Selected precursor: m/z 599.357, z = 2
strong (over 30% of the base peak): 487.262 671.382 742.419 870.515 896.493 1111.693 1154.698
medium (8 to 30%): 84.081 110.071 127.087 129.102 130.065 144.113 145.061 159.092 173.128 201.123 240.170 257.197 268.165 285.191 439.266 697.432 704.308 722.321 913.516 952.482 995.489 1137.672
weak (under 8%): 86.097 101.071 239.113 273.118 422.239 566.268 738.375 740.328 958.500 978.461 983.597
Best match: unidentified

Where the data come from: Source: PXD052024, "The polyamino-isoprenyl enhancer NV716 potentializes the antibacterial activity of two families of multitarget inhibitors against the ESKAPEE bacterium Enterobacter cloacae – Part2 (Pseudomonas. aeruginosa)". Material from Pseudomonas aeruginosa BWHPSA046 was analysed. Sample details: strain: PAO1; material: total cell lysate; extract: streptavidin enrichment of desthiobiotin-clicked proteins. The proteins were cleaved with trypsin. Data were collected on Q Exactive Plus. These are deconvoluted peaks, so an ion of higher charge, the precursor included, can appear at its 1+ m/z.